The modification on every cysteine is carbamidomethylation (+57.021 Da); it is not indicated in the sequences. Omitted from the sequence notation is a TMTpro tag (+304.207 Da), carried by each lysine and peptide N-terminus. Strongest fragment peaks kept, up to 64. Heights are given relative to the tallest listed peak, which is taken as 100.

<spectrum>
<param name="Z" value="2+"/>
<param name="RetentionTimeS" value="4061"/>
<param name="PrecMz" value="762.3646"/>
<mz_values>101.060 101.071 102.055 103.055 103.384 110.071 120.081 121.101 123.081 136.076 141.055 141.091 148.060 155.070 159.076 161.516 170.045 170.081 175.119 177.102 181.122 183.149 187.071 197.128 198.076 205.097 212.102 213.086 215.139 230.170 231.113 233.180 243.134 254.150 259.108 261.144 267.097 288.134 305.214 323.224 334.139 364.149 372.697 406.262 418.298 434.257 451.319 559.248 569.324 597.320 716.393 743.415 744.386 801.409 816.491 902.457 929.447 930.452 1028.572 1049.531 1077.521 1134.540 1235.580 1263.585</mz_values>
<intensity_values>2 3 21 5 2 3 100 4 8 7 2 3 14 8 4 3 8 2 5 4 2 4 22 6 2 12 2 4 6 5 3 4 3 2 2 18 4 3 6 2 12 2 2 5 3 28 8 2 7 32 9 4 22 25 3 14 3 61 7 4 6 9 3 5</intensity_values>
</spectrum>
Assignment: EYFGEFGEIE 99%
Molecular formula: C65[13C]7H99N11[15N]2O23; Bonds covered: 9 of 9; Source protein: Heterogeneous nuclear ribonucleoprotein A/B (HNRNPAB, Q99729); Residues: 172-181; Taxon: Homo sapiens; Termini: one end was not made by the enzyme; Order not shown by the fragments: none
Fragment assignments: 148.060 [y1 +E], 261.144 [y2 +I], 434.257 [b1 +E], 597.320 [b2 +Y], 744.386 [b3 +F], 801.409 [b4 +G], 930.452 [b5 +E], 1077.521 [b6 +F], 1134.540 [b7 +G], 1263.585 [b8 +E], 243.134 [y2-H2O], 406.262 [a1], 569.324 [a2], 716.393 [a3], 902.457 [a5], 1049.531 [a6], 159.076 [int GE-CO], 177.102 [int FG-CO], 187.071 [int GE], 205.097 [int FG], 334.139 [int FGE], 102.055 [imm(E)], 120.081 [imm(F)], 136.076 [imm(Y)], 305.214 [intact tag]

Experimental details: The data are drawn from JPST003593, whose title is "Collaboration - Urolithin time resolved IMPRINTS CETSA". Source organism: Homo sapiens. Experimental condition: strain: HEK293; material: cells; fraction: 2. Protease used: trypsin. Run on Q Exactive, fragmented with HCD.